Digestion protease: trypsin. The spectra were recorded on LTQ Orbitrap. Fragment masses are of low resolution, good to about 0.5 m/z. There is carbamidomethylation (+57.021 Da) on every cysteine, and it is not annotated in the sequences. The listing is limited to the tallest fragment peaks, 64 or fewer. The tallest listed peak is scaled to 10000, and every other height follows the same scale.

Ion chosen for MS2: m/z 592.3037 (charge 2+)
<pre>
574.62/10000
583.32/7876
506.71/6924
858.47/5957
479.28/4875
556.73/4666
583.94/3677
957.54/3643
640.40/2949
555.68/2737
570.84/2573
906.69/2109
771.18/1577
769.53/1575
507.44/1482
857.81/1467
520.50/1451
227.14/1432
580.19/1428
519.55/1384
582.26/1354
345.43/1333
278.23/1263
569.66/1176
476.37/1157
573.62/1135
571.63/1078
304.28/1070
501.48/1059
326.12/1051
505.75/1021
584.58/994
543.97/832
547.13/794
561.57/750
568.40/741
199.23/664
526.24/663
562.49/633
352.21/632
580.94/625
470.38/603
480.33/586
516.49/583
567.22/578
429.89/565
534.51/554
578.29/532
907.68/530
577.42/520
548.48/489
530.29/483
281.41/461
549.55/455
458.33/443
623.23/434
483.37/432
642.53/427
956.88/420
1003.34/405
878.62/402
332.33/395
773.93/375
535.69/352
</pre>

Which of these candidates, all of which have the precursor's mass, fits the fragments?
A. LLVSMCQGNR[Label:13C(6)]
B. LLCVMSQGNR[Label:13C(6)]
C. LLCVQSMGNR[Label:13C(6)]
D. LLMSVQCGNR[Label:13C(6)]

Best fit: A

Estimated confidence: 99%
Peak labels: 199.23 a2 | 227.14 b2 | 278.23 y2-NH3 | 352.21 y3 | 429.89 y7++ | 479.28 y8++ | 480.33 y4 | 516.49 a5 | 583.32 precursor-H2O++ | 640.40 y5 | 858.47 y7 | 957.54 y8